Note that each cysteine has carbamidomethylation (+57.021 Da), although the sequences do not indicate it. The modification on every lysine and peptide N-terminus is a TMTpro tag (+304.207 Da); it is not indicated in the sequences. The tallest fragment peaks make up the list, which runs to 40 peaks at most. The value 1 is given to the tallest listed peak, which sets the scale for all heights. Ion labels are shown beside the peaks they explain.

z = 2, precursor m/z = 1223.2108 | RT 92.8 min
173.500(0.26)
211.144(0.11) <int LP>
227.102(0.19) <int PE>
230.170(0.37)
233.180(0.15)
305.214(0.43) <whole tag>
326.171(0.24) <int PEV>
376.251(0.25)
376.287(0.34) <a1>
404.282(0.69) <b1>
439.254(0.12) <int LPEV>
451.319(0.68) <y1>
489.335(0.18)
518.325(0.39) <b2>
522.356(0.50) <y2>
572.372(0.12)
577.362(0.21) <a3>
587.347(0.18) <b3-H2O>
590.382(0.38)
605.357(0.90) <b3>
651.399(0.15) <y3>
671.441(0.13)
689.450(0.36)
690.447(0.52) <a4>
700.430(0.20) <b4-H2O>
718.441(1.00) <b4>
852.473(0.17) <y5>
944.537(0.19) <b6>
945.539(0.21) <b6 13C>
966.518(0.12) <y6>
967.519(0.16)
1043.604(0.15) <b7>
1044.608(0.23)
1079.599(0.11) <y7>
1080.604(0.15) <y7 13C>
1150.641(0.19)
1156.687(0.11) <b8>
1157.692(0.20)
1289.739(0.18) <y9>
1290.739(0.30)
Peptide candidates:
1) VNSLPEVLPILNSNEAK (prob. 99%)
Modified residues: only the fixed ones
Source protein: Integrin subunit alpha 6 (Itga6, A0ABK0LL92)
Residues: 636-652
Order not fixed by the main ion series: P5-E6, P9-I10, S13-N14

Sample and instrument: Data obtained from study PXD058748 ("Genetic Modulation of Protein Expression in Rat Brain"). Species: Rattus norvegicus. Sample conditions: material: whole brain. Enzyme used for proteolysis: trypsin. The fragmentation method was HCD, and the measurements were made on Orbitrap Fusion.